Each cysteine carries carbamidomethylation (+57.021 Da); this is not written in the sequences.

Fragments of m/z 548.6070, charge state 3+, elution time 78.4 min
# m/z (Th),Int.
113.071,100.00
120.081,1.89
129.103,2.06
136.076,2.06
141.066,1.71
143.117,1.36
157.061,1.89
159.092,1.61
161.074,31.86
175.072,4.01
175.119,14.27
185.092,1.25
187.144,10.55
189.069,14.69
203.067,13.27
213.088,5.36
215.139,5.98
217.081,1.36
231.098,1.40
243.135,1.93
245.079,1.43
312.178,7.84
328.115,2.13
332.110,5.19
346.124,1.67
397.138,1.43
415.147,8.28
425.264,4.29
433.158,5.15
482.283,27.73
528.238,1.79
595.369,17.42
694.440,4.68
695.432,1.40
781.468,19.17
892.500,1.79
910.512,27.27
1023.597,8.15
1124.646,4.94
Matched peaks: 175.119 is y1 | 312.178 is y2 | 425.264 is y3 | 482.283 is y4 | 595.369 is y5 | 694.440 is y6 | 781.468 is y7 | 910.512 is y8 | 1023.597 is y9 | 1124.646 is y10 | 189.069 is b2 | 892.500 is y8-H2O | 161.074 is a2 | 175.072 is SD-CO internal | 187.144 is TI-CO internal | 203.067 is SD internal | 213.088 is ET-H2O internal | 215.139 is TI internal | 217.081 is ES internal | 231.098 is ET internal | 243.135 is IE internal | 245.079 is DE internal | 328.115 is DET-H2O internal | 332.110 is SDE internal | 346.124 is DET internal | 433.158 is SDET internal
Best candidate: GMSDETIESVLGLHR, 99%
PTMs: none; Share of listed intensity explained: 66%; Precursor neutral mass: 1642.799 Da; Residues the ladder does not order: G1-M2, S3-E5

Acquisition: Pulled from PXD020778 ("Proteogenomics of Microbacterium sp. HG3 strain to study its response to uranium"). Taxon: Microbacterium sp. Sample details: strain: HG3. Protein cleavage by trypsin. Instrument for these spectra: Q Exactive HF.